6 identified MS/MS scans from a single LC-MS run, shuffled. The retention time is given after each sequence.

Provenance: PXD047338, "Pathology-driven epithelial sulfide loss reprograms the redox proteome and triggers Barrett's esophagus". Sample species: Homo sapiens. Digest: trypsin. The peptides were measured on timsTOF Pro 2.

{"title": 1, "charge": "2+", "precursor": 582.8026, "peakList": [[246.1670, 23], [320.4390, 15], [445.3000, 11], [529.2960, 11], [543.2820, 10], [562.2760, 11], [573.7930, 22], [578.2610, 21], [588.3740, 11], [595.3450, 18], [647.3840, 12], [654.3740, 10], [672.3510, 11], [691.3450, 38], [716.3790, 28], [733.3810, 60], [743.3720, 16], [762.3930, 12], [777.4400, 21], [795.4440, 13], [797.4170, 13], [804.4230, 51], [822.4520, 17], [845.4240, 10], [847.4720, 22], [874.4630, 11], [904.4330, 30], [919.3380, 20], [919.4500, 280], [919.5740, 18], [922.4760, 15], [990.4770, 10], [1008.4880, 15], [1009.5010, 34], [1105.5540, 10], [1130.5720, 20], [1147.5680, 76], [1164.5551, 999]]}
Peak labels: y7 845.4240 | y8 1008.4880 | b4 578.2610 | b5 691.3450 | b6 804.4230 | b7 919.4500 | b8 990.4770 | precursor-H2O^2 573.7930
Suggested sequence: RYEEILDAR (confidence 0.99)
Elution time: 38.5 minutes

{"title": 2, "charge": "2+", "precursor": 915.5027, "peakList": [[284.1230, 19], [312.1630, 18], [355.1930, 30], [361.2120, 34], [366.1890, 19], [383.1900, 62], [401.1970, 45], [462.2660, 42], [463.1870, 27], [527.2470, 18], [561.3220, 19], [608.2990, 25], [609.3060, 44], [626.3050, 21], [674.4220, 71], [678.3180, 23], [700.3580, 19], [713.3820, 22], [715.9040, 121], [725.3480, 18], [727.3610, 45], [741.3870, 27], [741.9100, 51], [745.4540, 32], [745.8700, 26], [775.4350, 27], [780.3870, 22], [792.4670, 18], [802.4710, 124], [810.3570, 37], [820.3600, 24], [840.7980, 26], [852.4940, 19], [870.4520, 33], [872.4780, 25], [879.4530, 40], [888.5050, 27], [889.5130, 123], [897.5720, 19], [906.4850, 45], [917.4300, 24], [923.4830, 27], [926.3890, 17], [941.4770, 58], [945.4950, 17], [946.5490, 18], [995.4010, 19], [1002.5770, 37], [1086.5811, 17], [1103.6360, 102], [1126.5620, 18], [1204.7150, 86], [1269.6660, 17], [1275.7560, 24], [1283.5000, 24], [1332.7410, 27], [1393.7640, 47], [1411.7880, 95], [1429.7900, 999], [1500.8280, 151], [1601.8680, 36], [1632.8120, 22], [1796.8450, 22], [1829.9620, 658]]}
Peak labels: y3 361.2120 | y4 462.2660 | y5 561.3220 | y6 674.4220 | y7 745.4540 | y8 802.4710 | y9 889.5130 | y10 1002.5770 | y11 1103.6360 | y14 1332.7410 | y15 1429.7900 | y16 1500.8280 | y17 1601.8680 | b4 401.1970 | b7 626.3050 | b8 727.3610 | b10 941.4770 | b14 1269.6660 | y9-NH3 872.4780 | y15-H2O 1411.7880 | y16-H2O^2 741.9100 | b4-H2O 383.1900 | b7-H2O 608.2990 | b10-H2O 923.4830 | precursor-H2O^2 906.4850
Suggested sequence: EVTAPGATTLSGALVTVSR (confidence 0.99)
Elution time: 86.9 minutes

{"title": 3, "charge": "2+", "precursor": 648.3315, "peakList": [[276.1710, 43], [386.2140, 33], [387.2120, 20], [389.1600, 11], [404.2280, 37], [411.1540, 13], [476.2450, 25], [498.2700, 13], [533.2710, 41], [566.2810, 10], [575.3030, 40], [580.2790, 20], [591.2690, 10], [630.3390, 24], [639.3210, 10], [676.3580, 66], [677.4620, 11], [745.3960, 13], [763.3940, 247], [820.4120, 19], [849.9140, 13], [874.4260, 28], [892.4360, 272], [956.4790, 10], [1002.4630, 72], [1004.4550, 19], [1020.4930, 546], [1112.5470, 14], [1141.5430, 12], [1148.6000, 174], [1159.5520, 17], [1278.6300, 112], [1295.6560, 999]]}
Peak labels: y4 476.2450 | y6 676.3580 | y7 763.3940 | y8 892.4360 | y9 1020.4930 | b2 276.1710 | b3 404.2280 | b4 533.2710 | b7 820.4120 | y10-NH3^2 566.2810 | b3-H2O 386.2140 | b8-NH3 874.4260 | precursor-H2O^2 639.3210 | precursor 1295.6560
Suggested sequence: FKQESTVATER (confidence 0.99)
Elution time: 15.2 minutes

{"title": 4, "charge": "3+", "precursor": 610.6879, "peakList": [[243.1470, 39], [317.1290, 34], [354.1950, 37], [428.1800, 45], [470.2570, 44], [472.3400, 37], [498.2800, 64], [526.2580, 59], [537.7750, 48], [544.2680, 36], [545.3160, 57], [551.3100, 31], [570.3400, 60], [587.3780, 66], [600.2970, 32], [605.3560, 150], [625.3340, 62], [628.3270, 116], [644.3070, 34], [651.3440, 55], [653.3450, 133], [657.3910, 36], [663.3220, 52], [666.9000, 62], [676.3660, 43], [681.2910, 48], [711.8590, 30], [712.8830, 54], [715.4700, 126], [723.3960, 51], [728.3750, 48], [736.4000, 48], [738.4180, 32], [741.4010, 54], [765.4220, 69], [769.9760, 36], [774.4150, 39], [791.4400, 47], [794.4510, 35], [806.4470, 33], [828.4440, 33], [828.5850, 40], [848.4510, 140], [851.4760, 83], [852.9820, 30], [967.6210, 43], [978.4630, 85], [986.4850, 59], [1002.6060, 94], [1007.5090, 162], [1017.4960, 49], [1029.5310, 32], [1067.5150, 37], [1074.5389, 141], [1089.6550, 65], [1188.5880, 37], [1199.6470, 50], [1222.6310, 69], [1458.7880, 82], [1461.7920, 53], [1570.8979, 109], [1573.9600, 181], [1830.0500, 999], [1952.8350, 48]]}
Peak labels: y4 472.3400 | y5 587.3780 | y6 715.4700 | y9 1002.6060 | y10 1089.6550 | y15^2 851.4760 | b5 628.3270 | b6 741.4010 | b7 828.4440 | b13^2 736.4000 | b14 1570.8979 | y5-NH3 570.3400 | y12-H2O^2 657.3910 | b6-H2O 723.3960 | precursor 1830.0500
Suggested sequence: KELQELSSSIKDLVLK (confidence 0.99)
Elution time: 89.8 minutes

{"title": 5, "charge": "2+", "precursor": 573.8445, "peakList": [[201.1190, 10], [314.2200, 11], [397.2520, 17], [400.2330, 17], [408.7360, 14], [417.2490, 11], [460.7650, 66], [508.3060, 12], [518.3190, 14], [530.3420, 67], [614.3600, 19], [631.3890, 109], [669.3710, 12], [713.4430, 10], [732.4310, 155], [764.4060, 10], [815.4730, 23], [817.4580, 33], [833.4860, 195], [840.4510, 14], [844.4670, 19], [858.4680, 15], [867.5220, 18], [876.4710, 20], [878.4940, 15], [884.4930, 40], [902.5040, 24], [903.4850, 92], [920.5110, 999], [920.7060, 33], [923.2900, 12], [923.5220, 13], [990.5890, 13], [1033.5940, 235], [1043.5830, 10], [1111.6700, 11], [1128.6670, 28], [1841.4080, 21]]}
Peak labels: y3 417.2490 | y4 530.3420 | y5 631.3890 | y6 732.4310 | y7 833.4860 | y8 920.5110 | y8^2 460.7650 | y9 1033.5940 | b8 844.4670 | y3-NH3 400.2330 | y5-NH3 614.3600 | y7-H2O 815.4730 | y7-NH3^2 408.7360 | y8-H2O 902.5040 | y8-NH3 903.4850 | y9-H2O^2 508.3060 | b4-H2O 397.2520
Suggested sequence: IISTTTLNKR (confidence 0.99)
Elution time: 26.4 minutes

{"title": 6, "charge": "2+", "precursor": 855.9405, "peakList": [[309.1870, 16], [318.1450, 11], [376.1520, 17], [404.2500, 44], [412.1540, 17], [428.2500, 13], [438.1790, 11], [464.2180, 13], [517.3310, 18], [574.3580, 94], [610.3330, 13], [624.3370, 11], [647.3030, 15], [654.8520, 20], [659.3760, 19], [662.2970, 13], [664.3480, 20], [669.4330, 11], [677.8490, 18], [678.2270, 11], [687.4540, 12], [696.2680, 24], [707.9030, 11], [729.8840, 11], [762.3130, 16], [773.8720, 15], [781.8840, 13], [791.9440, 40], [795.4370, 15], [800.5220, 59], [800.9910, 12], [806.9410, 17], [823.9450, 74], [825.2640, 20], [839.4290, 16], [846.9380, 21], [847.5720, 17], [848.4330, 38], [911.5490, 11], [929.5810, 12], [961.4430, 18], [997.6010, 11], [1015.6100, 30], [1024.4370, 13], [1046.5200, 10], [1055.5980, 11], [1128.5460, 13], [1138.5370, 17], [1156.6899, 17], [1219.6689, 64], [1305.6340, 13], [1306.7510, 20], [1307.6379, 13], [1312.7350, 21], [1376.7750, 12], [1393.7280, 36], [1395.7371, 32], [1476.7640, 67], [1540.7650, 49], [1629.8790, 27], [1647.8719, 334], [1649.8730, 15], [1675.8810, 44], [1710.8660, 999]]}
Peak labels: y3 404.2500 | y4 517.3310 | y5 574.3580 | y7 800.5220 | y9 1015.6100 | y11 1219.6689 | y11^2 610.3330 | y13 1393.7280 | y14 1540.7650 | b3 318.1450 | b7 696.2680 | b10 1024.4370 | b13 1307.6379 | y6-H2O 669.4330 | y8-NH3 911.5490 | y9-H2O 997.6010 | y14-CH4SO 1476.7640 | b15-H2O^2 773.8720 | precursor-CH4SO^2 823.9450 | precursor-H2O^2 846.9380 | precursor 1710.8660
Suggested sequence: GLM(ox)SSGM(ox)SQLIGLKEK (confidence 0.99)
Elution time: 49.9 minutes